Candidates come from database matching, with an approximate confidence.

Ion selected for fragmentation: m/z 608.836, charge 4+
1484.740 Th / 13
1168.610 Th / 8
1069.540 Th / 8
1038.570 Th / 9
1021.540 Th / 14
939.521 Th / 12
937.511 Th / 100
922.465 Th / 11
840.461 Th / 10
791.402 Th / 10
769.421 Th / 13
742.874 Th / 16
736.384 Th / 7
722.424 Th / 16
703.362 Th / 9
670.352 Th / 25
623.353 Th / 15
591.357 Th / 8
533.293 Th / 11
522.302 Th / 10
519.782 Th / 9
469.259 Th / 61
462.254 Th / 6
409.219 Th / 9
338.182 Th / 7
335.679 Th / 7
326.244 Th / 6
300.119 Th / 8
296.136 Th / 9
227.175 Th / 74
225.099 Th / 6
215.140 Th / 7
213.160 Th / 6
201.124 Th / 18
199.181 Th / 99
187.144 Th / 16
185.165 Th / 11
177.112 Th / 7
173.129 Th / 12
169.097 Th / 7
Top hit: LLVTLASHLPSDFTPAVHASLDK
Reliability: 0.90
Elemental formula: C111H178N28O33
Monoisotopic mass: 2431.3111 Da
Intensity explained: 83%
Backbone bonds with an ion: 10 of 22
Protein match: Hemoglobin subunit alpha (HBA, P01966)
Location: 106-128
Taxon: Bos taurus
Measured neutral mass: 2431.315 Da
Ions assigned: PA internal (169.097) | VT-CO internal (173.129) | LV-CO internal (185.165) | TL-CO internal (187.144) | a2 (199.181) | VT internal (201.124) | LV internal (213.160) | TL internal (215.140) | SH internal (225.099) | b2 (227.175) | ASH internal (296.136) | PSD internal (300.119) | b3 (326.244) | y6²⁺ (335.679) | SHL internal (338.182) | LASH internal (409.219) | y4 (462.254) | y9²⁺ (469.259) | y10²⁺ (519.782) | y5 (533.293) | y6 (670.352) | y14²⁺ (742.874) | y7 (769.421) | y8 (840.461) | y9 (937.511) | y10-NH3 (1021.540) | y11-NH3 (1168.610) | y14 (1484.740)

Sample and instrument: The sample originates from Mus musculus. Recorded for this sample: material: brain. Digested with trypsin. Data acquired on Q Exactive.